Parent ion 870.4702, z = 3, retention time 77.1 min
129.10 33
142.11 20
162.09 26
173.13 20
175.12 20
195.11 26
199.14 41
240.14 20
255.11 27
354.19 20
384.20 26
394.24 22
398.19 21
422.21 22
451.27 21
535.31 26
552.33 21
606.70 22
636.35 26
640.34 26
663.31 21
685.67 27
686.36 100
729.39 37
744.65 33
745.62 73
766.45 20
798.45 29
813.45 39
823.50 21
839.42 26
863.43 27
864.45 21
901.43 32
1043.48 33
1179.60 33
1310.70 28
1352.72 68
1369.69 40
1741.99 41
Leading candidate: SIVDRIREGEVDLILNTPAGSAGAR [60%]; or none of these [40%]
Explained peaks:
129.10 33 ?
142.11 20 ?
162.09 26 ?
173.13 20 ?
175.12 20 y1
195.11 26 ?
199.14 41 ?
240.14 20 ?
255.11 27 ?
354.19 20 ?
384.20 26 ?
394.24 22 ?
398.19 21 ?
422.21 22 ?
451.27 21 ?
535.31 26 ?
552.33 21 ?
606.70 22 ?
636.35 26 ?
640.34 26 ?
663.31 21 ?
685.67 27 ?
686.36 100 y8
729.39 37 ?
744.65 33 ?
745.62 73 ?
766.45 20 ?
798.45 29 b14++
813.45 39 ?
823.50 21 ?
839.42 26 ?
863.43 27 ?
864.45 21 ?
901.43 32 y10
1043.48 33 ?
1179.60 33 ?
1310.70 28 ?
1352.72 68 ?
1369.69 40 b12
1741.99 41 ?

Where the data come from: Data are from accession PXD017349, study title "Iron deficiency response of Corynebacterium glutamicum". Sample: Corynebacterium glutamicum ATCC 13032. Recorded for this sample: strain: ATCC 13032; genotype: wild type; material: cells; medium: glucose minimal medium; time: late exponential phase; treatment: regular iron; dose: 36 µM iron. The proteins underwent trypsin digestion. Instrument = TripleTOF 6600.